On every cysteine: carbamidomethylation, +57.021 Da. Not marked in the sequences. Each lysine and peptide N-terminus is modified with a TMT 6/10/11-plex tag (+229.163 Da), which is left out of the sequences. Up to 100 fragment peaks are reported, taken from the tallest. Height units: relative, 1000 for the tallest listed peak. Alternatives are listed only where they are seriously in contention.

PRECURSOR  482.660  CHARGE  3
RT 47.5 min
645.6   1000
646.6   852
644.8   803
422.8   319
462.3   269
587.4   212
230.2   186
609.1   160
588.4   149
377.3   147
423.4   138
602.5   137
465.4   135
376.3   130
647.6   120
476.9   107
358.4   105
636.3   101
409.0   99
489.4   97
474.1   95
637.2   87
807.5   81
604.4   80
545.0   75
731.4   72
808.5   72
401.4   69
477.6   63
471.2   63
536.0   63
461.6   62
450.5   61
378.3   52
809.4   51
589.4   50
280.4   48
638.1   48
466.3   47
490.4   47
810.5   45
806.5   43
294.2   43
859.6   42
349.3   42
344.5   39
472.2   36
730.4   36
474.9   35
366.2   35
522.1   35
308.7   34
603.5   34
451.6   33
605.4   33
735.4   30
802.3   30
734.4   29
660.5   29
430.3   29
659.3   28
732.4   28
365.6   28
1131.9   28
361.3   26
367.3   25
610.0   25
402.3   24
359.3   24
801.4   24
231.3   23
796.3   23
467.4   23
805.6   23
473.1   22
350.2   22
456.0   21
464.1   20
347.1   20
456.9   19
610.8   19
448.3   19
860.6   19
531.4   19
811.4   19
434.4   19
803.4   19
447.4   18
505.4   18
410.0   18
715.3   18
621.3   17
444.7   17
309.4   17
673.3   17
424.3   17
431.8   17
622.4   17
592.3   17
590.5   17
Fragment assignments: b4++ at 422.8, y3+ at 602.5, y1+ at 376.3, parent-H2O+++ at 476.9, y2+ at 489.4, y3+ M+1 at 603.5
Candidate: EKAGLLK
Match probability: 0.75
Could also be: KGIEALK (0.20)
The fragments do not clearly separate these candidates.
Measured neutral mass: 1444.958 Da

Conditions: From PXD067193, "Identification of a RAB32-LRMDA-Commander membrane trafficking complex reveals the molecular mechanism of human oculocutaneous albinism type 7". The origin of the sample is Homo sapiens. The study identifies LRMDA as a Commander (Retriever) binding protein that links Commander to RAB32, and tests its role in melanosome biogenesis and oculocutaneous albinism type 7. GFP-trap interactomes of GFP-LRMDA (wild type and point mutants) versus GFP in RPE1-hTERT cells, and of GFP-VPS26C in MNT1 melanocytes, were quantified with TMT multiplexed proteomics. Digestion of the proteins employed trypsin. Ion dissociation was performed by CID. Low-resolution MS/MS; allow 0.5 m/z on fragment masses.